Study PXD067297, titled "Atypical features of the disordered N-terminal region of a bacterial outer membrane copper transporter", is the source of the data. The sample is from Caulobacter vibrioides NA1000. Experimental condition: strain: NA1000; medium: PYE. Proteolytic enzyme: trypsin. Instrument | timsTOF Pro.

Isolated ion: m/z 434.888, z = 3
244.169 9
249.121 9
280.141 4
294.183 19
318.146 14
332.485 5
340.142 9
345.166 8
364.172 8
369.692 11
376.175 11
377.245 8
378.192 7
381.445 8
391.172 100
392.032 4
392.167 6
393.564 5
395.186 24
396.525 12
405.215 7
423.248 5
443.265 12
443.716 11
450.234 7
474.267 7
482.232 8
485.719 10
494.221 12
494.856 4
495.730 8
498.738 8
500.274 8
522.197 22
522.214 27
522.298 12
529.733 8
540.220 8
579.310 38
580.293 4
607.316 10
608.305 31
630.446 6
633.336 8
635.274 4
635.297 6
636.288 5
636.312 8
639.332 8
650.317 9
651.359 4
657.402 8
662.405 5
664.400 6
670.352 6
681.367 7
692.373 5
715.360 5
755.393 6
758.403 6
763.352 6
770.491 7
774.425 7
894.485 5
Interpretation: EAAHMLAGVEFK [90%]
PTMs: none
Chemical formula: C58H91N15O17S
Monoisotopic mass: 1301.6438 Da
Explained intensity: 37%
Cleavages seen: 5 of 11
Order not fixed by the main ion series: E1-H4, L6-A7, V9-E10, F11-K12
Peaks accounted for: 280.141 int. AAH; 294.183 y2; 318.146 b6-H2O^2; 391.172 b4-H2O; 405.215 y3-H2O; 522.214 b5-H2O; 522.298 y4; 540.220 b5; 579.310 y5; 633.336 y6-NH3; 635.297 b6-H2O; 763.352 b8-H2O; 894.485 y8